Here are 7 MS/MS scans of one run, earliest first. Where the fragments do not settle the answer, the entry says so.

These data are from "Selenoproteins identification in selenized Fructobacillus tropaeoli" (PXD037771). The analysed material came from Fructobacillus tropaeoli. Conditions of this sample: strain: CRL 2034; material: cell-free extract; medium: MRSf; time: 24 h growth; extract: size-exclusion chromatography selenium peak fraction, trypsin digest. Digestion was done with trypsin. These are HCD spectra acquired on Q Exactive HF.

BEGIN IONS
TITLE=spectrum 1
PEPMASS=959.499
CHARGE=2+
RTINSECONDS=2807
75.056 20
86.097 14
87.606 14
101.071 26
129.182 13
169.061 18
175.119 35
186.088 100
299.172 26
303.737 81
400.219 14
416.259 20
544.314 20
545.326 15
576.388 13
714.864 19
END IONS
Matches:
- GQITADQQTSLTQQLQR at M+2: 0.90
Explained intensity: 65% | Order not shown by the fragments: G1-Q2, A5-Q13, L15-Q16
Assigned peaks:
immonium L/I: 86.097
immonium Q: 101.071
b(2)-NH3: 169.061
y(1): 175.119
b(2): 186.088
b(3): 299.172
b(4): 400.219
y(3): 416.259
y(4): 544.314
y(12)-NH3^2+: 714.864

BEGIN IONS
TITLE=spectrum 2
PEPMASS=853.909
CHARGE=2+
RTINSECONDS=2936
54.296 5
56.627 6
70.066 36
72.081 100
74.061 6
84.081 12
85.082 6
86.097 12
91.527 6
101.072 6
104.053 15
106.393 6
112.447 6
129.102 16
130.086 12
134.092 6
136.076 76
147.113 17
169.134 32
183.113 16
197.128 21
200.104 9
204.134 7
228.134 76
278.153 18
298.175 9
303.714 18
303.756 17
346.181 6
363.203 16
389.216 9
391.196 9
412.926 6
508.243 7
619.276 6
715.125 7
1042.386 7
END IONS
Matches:
- AGVYPVTYSYTDGQGK at M+1: 0.70
Assigned peaks:
immonium P: 70.066
immonium V: 72.081
immonium T: 74.061
immonium K-NH3: 84.081
a(2): 101.072
y(1)-H2O: 129.102
y(1)-NH3: 130.086
immonium Y: 136.076
y(1): 147.113
int PV-CO: 169.134
int PV: 197.128
y(2): 204.134
b(3): 228.134
int PVT: 298.175
a(4): 363.203
y(4): 389.216
b(4): 391.196

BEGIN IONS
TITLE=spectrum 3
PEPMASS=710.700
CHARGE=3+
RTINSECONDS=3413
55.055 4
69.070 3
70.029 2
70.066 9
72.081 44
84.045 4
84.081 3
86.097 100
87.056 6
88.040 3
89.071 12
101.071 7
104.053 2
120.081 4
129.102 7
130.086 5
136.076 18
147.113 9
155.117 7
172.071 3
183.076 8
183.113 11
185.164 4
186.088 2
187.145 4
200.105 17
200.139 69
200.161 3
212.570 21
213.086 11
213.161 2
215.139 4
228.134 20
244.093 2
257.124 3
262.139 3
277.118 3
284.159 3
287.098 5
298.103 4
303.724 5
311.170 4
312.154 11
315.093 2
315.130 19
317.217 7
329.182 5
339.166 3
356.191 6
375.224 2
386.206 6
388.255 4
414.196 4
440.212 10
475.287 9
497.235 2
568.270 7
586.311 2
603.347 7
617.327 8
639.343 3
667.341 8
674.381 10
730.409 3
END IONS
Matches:
- NLPDVQGAVIN[Deamidated]GNYAQSAGLK: 0.80
- NLPDVQGAVINGN[Deamidated]YAQSAGLK: 0.10
Assigned peaks, taking the likeliest candidate:
immonium P: 70.066
immonium V: 72.081
immonium Q-NH3: 84.045
immonium K-NH3: 84.081
immonium L/I: 86.097
a(1): 87.056
immonium D: 88.040
immonium Q: 101.071
y(1)-H2O: 129.102
y(1)-NH3: 130.086
immonium Y: 136.076
y(1): 147.113
int GN: 172.071
int VI-CO: 185.164
int QG: 186.088
a(2): 200.139
int PD: 213.086
int VI: 213.161
b(2): 228.134
int QGA: 257.124
int N[Deamidated]GN: 287.098
int PDV: 312.154
y(3): 317.217
y(7)-NH3^2+: 329.182
int VQGA: 356.191
y(4): 388.255
b(4): 440.212
y(5): 475.287
int PDVQG: 497.235
int PDVQGA: 568.270
y(6): 603.347
a(6): 639.343
b(6): 667.341
y(7): 674.381

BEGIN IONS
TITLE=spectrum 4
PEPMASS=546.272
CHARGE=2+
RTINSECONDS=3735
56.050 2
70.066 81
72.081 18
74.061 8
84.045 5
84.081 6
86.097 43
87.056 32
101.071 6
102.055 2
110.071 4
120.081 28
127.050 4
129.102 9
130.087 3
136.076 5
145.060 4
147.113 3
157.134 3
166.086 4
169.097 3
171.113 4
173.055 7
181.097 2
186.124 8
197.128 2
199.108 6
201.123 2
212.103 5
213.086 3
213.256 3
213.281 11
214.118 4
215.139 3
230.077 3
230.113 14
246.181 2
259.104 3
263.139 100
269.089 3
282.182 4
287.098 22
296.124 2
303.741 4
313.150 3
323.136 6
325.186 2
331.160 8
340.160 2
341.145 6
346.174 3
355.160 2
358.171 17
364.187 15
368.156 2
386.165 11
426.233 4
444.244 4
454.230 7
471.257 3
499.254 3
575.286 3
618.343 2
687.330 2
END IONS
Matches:
- GDNVLTQTPF: 0.99
Explained intensity: 82% | Order not shown by the fragments: G1-D2, T6-Q7
Assigned peaks:
immonium P: 70.066
immonium V: 72.081
immonium T: 74.061
immonium Q-NH3: 84.045
immonium L/I: 86.097
immonium N: 87.056
immonium Q: 101.071
immonium F: 120.081
a(2): 145.060
y(1): 166.086
int TP-CO: 171.113
b(2): 173.055
int TP-H2O: 181.097
int NV-CO: 186.124
int LT-H2O: 197.128
int TP: 199.108
int TQ-H2O: 212.103
int NV: 214.118
int LT: 215.139
int DN: 230.077
int TQ: 230.113
a(3): 259.104
y(2): 263.139
b(3)-H2O: 269.089
b(3): 287.098
int TQT-H2O: 313.150
int TQT: 331.160
y(3)-H2O: 346.174
a(4): 358.171
y(3): 364.187
b(4)-H2O: 368.156
b(4): 386.165
int LTQT: 444.244
a(5): 471.257
b(5): 499.254
y(5)-H2O: 575.286

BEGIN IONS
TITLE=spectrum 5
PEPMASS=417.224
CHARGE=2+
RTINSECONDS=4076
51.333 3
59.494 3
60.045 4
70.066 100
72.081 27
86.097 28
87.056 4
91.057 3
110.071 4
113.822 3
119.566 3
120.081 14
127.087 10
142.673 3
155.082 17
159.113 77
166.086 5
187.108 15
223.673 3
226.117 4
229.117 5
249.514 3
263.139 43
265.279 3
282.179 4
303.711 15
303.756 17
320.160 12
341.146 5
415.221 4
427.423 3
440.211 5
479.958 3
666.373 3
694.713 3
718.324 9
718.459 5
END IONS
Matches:
- SVIDVGPF: 0.98
Explained intensity: 77% | Order not shown by the fragments: S1-V2, I3-D4
Assigned peaks:
a(1): 60.045
immonium P: 70.066
immonium V: 72.081
immonium L/I: 86.097
immonium F: 120.081
int GP-CO: 127.087
int GP: 155.082
a(2): 159.113
y(1): 166.086
b(2): 187.108
int ID: 229.117
y(2): 263.139
b(3)-H2O: 282.179
y(3): 320.160
b(4): 415.221

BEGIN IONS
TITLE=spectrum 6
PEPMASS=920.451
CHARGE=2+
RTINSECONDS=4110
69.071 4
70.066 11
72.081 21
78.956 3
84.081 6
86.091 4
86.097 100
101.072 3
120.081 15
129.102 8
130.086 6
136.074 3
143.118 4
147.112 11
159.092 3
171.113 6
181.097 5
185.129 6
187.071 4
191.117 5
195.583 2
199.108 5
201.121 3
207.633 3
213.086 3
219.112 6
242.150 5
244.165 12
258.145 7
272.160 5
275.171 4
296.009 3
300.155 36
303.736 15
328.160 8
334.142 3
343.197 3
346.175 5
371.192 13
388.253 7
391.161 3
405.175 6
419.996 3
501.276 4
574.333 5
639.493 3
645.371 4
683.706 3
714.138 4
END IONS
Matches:
- ADIAFGN[Deamidated]GLGYDAWLQK: 0.90
Explained intensity: 68% | Order not shown by the fragments: A1-D2, F5-D12
Assigned peaks:
immonium K-NH3: 84.081
immonium L/I: 86.097
immonium Q: 101.072
immonium F: 120.081
y(1)-H2O: 129.102
y(1)-NH3: 130.086
immonium Y: 136.074
int GL-CO: 143.118
y(1): 147.112
immonium W: 159.092
int GL: 171.113
int IA: 185.129
b(2): 187.071
int AF-CO: 191.117
int AF: 219.112
int LQ: 242.150
y(2)-NH3: 258.145
a(3): 272.160
y(2): 275.171
b(3): 300.155
a(4): 343.197
b(4): 371.192
y(3): 388.253
int AFGN[Deamidated]: 391.161
y(4): 574.333
y(5): 645.371

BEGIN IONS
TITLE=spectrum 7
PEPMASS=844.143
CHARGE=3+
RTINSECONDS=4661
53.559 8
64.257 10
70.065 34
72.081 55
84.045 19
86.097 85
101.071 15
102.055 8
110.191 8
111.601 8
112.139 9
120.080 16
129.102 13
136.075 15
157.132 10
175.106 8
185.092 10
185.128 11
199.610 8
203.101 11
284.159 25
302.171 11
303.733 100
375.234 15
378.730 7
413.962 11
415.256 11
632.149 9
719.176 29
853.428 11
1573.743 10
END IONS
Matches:
- TTVIEAVRPYLAELAQADVLVTR at M+2: 0.60
Assigned peaks:
immonium P: 70.065
immonium V: 72.081
immonium E-H2O: 84.045
immonium L/I: 86.097
immonium Q: 101.071
immonium E: 102.055
immonium Y: 136.075
int LA-CO: 157.132
a(2): 175.106
b(2)-H2O: 185.092
int LA: 185.128
b(2): 203.101
b(3)-H2O: 284.159
b(3): 302.171
y(3): 375.234
b(4): 415.256